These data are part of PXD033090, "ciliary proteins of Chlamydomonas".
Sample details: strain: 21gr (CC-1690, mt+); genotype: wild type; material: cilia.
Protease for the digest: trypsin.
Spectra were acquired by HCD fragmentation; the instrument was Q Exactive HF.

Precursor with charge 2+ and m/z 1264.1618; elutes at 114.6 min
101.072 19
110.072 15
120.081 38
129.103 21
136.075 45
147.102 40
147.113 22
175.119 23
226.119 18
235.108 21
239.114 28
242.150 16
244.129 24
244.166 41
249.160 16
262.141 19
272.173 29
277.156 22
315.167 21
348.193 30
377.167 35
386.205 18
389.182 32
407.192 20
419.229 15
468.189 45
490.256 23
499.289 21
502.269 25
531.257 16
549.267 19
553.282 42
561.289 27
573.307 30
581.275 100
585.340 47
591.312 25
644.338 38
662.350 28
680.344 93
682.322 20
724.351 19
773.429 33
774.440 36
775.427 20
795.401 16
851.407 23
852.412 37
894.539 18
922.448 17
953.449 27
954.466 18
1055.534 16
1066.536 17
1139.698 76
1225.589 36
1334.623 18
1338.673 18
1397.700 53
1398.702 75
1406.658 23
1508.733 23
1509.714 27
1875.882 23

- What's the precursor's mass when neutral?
  2526.309 Da, calculated as (m/z − 1.00728) × 2.

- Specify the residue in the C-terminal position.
  K, that is, lysine.

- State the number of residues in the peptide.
  Number of residues: 24.

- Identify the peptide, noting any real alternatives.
  IYAATAAINIQPAYLTGAYAIDDK - 99%

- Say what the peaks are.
  immonium Q at 101.072 | y1-H2O at 129.103 | immonium Y at 136.075 | y1 at 147.113 | y2-H2O at 244.129 | a2 at 249.160 | y2 at 262.141 | b2 at 277.156 | internal-AATA at 315.167 | b3 at 348.193 | y3 at 377.167 | internal-YAAT at 407.192 | b4 at 419.229 | y4 at 490.256 | b5-H2O at 502.269 | y5 at 561.289 | b6-H2O at 573.307 | b6 at 591.312 | b7-H2O at 644.338 | b7 at 662.350 | y6 at 724.351 | b8 at 775.427 | y7 at 795.401 | y8 at 852.412 | y9 at 953.449 | y10 at 1066.536 | y13 at 1397.700 | y13 isotope at 1398.702 | y14-NH3 at 1508.733

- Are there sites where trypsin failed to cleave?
  None.

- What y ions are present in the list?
  y1, y2, y3, y4, y5, y6, y7, y8, y9, y10 and y13.

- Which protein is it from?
  Uncharacterized protein (CHLRE_09g392867v5, A0A2K3DCH9), residues 1677 to 1700 (other genes whose proteins hold it: 1).